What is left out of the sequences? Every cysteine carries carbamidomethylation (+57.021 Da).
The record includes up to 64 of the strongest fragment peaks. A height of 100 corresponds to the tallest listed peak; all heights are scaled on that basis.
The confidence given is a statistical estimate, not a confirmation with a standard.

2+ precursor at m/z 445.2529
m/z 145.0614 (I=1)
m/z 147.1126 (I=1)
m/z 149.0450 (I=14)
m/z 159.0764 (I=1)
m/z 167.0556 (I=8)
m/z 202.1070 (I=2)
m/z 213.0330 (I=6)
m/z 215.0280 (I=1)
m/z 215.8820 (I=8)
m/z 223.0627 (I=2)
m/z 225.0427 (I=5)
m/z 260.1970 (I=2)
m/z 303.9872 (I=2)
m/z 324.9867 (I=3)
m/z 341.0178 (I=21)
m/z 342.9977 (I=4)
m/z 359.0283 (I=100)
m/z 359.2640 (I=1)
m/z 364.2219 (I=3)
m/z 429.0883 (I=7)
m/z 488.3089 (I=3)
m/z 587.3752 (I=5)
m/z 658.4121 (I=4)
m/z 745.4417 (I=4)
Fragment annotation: 147.1126 is y1, 260.1970 is y2, 359.2640 is y3, 488.3089 is y4, 587.3752 is y5, 658.4121 is y6, 745.4417 is y7, 145.0614 is b2, 364.2219 is y7-H2O++
Possible identities:
1. GSSAVEVLK (confidence 90%)
Mods: none
Precursor error: -0.4 ppm
Intensity explained: 12%
Cleavages seen: 7 of 8
From protein: Solute carrier family 25 member 3 (slc25a3a, Q6PC47)
Measured neutral mass: 888.491 Da
Order taken from the database: G1-S2

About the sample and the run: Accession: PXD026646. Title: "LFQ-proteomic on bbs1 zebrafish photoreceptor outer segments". The analysed material came from Danio rerio. Conditions of this sample: material: photoreceptor outer segments (retina); genotype: bbs1 knockout; time: adult, 5 months; extract: sucrose gradient enriched outer segments. Digestion protease: trypsin. These are HCD spectra acquired on Q Exactive HF.